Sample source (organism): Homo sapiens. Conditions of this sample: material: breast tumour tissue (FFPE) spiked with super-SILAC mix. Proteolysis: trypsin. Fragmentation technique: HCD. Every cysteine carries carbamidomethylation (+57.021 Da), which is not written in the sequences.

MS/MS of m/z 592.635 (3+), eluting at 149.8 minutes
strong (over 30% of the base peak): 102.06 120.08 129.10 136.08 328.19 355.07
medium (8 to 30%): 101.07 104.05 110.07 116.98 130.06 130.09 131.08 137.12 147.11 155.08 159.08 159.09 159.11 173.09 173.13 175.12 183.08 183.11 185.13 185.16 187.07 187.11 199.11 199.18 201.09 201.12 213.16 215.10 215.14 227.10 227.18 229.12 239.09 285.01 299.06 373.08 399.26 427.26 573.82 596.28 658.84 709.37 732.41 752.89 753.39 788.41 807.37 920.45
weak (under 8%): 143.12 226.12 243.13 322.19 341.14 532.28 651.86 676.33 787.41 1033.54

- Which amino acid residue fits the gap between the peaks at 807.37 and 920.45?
  The interval measures 113.08 and matches leucine or isoleucine (L/I), residue mass 113.08.

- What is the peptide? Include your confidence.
  1. EAASN(+0.98)GVLLLMEREDK [99%]

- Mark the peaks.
    147.11 y1
  676.33 y5
  807.37 y6
  920.45 y7
  1033.54 y8
  573.82 y9^2+
  651.86 y11^2+
  709.37 y12^2+
  752.89 y13^2+
  788.41 y14^2+
  201.09 b2
  129.10 y1-H2O
  130.09 y1-NH3
  183.08 b2-H2O
  341.14 b4-H2O
  102.06 a1
  173.09 a2
  104.05 imm. M
  753.39 y13^2+ isotope

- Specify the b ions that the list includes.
  b2.

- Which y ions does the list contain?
  y1, y5, y6, y7, y8, y9, y11, y12, y13 and y14.